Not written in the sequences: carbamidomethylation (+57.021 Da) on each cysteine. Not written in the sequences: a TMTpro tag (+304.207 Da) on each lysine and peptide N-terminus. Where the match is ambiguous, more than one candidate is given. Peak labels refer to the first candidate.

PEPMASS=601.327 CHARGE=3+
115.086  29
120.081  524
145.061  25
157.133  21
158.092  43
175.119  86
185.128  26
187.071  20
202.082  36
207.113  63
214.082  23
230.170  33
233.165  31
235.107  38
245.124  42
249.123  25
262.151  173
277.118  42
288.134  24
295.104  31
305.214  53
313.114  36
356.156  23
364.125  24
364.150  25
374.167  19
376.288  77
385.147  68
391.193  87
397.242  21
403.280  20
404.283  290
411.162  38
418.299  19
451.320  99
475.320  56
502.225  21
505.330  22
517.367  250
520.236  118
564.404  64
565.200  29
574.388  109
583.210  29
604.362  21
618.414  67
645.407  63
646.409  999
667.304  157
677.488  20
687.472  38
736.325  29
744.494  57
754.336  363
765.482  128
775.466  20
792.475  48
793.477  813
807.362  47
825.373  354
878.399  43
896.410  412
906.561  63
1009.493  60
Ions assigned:
- 175.119: y1 +R
- 262.151: y2 +S
- 391.193: y3 +E
- 520.236: y4 +E
- 667.304: y5 +F
- 754.336: y6 +S
- 825.373: y7 +A
- 896.410: y8 +A
- 1009.493: y9 +L
- 404.283: b1 +V
- 517.367: b2 +L
- 646.409: b3 +E
- 793.477: b4 +F
- 906.561: b5 +L
- 158.092: y1-NH3
- 245.124: y2-NH3
- 374.167: y3-NH3
- 502.225: y4-H2O
- 736.325: y6-H2O
- 807.362: y7-H2O
- 878.399: y8-H2O
- 775.466: b4-H2O
- 376.288: a1
- 618.414: a3
- 765.482: a4
- 157.133: int(LA-CO)
- 185.128: int(LA)
- 207.113: int(SF-CO)
- 235.107: int(SF)
- 249.123: int(EF-CO)
- 277.118: int(EF)
- 364.150: int(SFE)
- 120.081: imm(F)
- 305.214: tag ion
Peptide call: VLEFLAASFEESR 99%
Mods: only the fixed ones
Chemical formula: C76[13C]7H129N17[15N]2O25
Matched intensity: 83%
Backbone bonds with an ion: 12 of 12
Species: Mus musculus

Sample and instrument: The biological material was derived from Mus musculus. Recorded for this sample: material: chondrocytes; extract: total protein (unenriched); fraction: 05. Proteins were proteolysed with trypsin. Measurements were performed with Orbitrap Fusion Lumos as the instrument.